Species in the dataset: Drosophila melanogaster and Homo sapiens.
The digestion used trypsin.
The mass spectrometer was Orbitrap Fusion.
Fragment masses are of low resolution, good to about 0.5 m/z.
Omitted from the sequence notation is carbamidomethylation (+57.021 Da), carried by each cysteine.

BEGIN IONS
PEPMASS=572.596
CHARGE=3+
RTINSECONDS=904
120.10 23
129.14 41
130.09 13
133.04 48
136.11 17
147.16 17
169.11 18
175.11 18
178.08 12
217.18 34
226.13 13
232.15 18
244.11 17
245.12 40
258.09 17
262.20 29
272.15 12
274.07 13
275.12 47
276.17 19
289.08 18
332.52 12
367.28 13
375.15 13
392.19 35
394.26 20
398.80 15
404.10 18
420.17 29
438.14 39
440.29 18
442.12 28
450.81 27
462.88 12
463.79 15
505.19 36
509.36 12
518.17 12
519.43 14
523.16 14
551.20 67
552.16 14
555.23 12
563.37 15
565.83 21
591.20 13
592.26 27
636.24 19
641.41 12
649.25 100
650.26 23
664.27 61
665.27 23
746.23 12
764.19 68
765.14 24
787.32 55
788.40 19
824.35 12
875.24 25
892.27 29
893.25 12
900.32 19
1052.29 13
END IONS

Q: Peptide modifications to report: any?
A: Modifications to report: none.

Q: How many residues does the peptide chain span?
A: 14 amino acid residues.

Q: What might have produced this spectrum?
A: HHYLLCQDGSLCGR (0.99)

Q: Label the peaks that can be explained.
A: immonium Y = 136.11 | y1+ = 175.11 | y2+ = 232.15 | b2+ = 275.12 | y3+ = 392.19 | b3+ = 438.14 | y4+ = 505.19 | b4+ = 551.20 | b4+ iso1 = 552.16 | y5+ = 592.26 | y6+ = 649.25 | y6+ iso1 = 650.26 | b5+ = 664.27 | b5+ iso1 = 665.27 | y7+ = 764.19 | y7+ iso1 = 765.14 | b6+ = 824.35 | y8+ = 892.27 | y8+ iso1 = 893.25 | y9+ = 1052.29

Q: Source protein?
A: Golgi to ER traffic protein 4 homolog (CG9853, Q9VN19, Drosophila melanogaster), residues 167 to 180.

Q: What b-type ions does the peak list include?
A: b2, b3, b4, b5 and b6.

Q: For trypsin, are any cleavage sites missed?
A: None were missed.